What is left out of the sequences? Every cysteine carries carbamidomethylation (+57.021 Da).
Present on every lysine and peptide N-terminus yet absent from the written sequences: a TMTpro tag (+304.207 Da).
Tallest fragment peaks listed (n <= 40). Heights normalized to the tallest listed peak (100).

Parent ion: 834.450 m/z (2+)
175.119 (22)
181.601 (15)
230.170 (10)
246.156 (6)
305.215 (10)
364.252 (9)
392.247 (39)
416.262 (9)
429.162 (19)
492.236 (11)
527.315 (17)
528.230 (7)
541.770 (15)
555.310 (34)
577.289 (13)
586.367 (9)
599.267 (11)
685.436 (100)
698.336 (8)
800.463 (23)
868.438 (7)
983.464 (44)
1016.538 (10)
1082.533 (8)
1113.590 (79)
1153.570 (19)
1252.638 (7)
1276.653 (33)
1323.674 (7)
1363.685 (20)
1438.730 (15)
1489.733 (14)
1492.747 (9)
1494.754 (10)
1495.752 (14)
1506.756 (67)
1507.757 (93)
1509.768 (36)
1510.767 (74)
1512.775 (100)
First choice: SYPSEDVAVAVAR
Estimated confidence: 99%
Next best: none
PTMs: only the fixed ones
Formula: C67[13C]7H119N17[15N]2O24
Share of listed intensity explained: 50%
Source protein: Sodium-coupled neutral amino acid transporter 7 (Slc38a7, Q8BWH0)
Residues: 314-326
Peak identities:
- y7, 685.436
- y11, 1113.590
- b6, 983.464
- b1, 392.247
- b2, 555.310
- y12, 1276.653
- y8, 800.463
- y1, 175.119
- b8, 1153.570
- PSED internal, 429.162
- a2, 527.315
- PSEDVA internal, 599.267
- y10, 1016.538
- whole tag, 305.215
- a1, 364.252
- y6, 586.367
- y4, 416.262
- b7, 1082.533
- b9, 1252.638
- b10, 1323.674
- b5, 868.438
- PSEDV internal, 528.230
- y2, 246.156

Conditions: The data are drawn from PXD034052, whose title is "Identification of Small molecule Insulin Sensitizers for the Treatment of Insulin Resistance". The sample was obtained from Mus musculus. Sample conditions: multiplex: pooled TMTpro-16plex channels of mixed experimental conditions. The digest was prepared with trypsin. Recorded with HCD fragmentation (instrument: Orbitrap Eclipse).